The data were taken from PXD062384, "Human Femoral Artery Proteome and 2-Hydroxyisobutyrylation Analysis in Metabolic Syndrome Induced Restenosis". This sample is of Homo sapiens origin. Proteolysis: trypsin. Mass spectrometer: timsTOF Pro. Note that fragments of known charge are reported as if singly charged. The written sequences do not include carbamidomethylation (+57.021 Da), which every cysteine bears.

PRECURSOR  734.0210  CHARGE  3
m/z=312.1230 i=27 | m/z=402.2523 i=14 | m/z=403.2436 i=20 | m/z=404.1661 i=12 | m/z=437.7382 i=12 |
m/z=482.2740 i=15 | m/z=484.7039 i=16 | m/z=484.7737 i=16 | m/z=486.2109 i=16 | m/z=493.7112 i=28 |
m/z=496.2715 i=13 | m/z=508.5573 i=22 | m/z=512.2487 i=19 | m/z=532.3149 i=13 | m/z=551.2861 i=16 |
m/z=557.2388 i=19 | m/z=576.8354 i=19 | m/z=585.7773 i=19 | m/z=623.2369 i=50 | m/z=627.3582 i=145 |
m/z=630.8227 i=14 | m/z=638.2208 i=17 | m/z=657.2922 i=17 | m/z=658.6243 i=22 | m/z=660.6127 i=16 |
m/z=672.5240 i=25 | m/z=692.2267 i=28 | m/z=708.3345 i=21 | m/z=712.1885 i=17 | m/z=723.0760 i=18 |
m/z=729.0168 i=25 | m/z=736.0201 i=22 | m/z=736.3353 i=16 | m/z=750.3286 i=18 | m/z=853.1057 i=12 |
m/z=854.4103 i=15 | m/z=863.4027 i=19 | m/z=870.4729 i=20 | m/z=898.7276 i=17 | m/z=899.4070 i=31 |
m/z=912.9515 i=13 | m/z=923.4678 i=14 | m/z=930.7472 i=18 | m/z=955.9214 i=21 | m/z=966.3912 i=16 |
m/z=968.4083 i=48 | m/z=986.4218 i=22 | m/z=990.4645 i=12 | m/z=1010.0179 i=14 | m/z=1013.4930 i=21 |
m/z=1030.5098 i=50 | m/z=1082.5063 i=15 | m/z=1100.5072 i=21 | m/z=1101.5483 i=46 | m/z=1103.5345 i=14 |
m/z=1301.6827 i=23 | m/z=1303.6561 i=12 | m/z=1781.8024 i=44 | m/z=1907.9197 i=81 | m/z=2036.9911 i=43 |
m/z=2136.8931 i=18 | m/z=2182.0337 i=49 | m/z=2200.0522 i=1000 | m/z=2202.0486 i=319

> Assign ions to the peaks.
mz,ion
312.1230,b5++
402.2523,y3
482.2740,int(KPQQ)
484.7039,b8-H2O++
493.7112,b8++
551.2861,y9++
585.7773,b10++
623.2369,b5
627.3582,y5
708.3345,a6
736.3353,b6
870.4729,y7
899.4070,b7
968.4083,b8-H2O
986.4218,b8
1013.4930,y8-NH3
1030.5098,y8
1101.5483,y9
1301.6827,y11
1781.8024,b15-NH3
1907.9197,y16
2036.9911,y17
2200.0522,parent

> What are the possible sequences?
[+26.0157]-HESENLYSIACDKPQQVR (good, 85%); or another sequence or form (speculative, 15%)

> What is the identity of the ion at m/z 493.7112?
Ion b8++ is the peak at m/z 493.7112: the first 8 residues (HESENLYS), charge 2+.

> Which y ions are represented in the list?
y3, y5, y7, y8, y9, y11, y16 and y17.